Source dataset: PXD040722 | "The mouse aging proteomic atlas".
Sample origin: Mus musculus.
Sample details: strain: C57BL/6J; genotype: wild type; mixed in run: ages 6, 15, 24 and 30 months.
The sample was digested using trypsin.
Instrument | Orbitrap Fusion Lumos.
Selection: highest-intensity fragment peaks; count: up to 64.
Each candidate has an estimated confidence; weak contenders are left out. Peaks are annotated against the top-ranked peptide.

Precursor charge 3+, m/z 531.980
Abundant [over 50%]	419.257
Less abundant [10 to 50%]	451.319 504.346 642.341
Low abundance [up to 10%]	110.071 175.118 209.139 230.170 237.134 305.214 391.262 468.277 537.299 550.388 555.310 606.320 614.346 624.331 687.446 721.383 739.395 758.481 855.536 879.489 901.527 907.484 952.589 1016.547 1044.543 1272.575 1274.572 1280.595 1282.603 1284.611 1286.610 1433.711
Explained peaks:
| m/z | ion |
|---|---|
| 451.319 | y1 |
| 550.388 | y2 |
| 687.446 | y3 |
| 758.481 | y4 |
| 855.536 | y5 |
| 952.589 | y6 |
| 468.277 | b1 |
| 555.310 | b2 |
| 642.341 | b3 |
| 739.395 | b4 |
| 907.484 | b6 |
| 1044.543 | b7 |
| 537.299 | b2-H2O |
| 624.331 | b3-H2O |
| 721.383 | b4-H2O |
| 614.346 | a3 |
| 879.489 | a6 |
| 1016.547 | a7 |
| 110.071 | H immonium |
| 305.214 | intact tag |
Suggested sequence: [TMTpro]-YSSPPAHVK[TMTpro]
Estimated confidence: 99%
Mods: a TMTpro tag on the N-terminus and a TMTpro tag on K9; Share of listed intensity explained: 37%; Backbone bonds with an ion: 8 of 8; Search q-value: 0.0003; Protein: Titin (Ttn, A2ASS6); Protein's organism: Mus musculus; Measured neutral mass: 1592.918 Da